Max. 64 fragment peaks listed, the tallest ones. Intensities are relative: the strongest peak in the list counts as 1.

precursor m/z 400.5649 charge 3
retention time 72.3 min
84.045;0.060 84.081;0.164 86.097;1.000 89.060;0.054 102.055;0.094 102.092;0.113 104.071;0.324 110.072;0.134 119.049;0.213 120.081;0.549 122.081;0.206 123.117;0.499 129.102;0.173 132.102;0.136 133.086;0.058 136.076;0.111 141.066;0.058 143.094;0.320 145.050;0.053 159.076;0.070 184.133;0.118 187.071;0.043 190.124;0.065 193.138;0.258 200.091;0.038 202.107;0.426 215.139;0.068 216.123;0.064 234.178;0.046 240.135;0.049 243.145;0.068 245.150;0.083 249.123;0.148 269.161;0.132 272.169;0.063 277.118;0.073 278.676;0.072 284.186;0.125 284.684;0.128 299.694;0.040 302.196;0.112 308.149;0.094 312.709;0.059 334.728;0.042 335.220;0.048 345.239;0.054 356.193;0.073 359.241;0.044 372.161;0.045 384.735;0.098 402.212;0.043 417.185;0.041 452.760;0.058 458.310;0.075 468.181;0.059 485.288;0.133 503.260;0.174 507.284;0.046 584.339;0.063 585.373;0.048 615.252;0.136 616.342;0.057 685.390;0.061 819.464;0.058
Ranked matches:
#1 IEKNVLFSHL, probability 0.99
Mods: none | Chemical formula: C56H90N14O15 | Explained intensity: 33% | Bond coverage: 5 of 9 | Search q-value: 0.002 | Precursor neutral mass: 1198.673 Da
Peak assignments:
84.045 Imm-E-18
84.081 Imm-K-17
86.097 Imm-L/I
102.055 Imm-E
110.072 Imm-H
120.081 Imm-F
132.102 y1
215.139 a2
269.161 y2
356.193 y3
503.260 y4
584.339 b5
616.342 y5

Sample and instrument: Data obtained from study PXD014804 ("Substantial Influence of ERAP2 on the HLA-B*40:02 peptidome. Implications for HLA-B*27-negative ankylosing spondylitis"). Sample organism: Homo sapiens. Conditions of this sample: strain: HMy2.C1R transfected with HLA-B*40:02; material: B lymphoblastoid cells; extract: HLA class I-bound peptides (W6/32 immunoaffinity, acid elution). Undigested sample; no protease applied. Acquired on Q Exactive with HCD.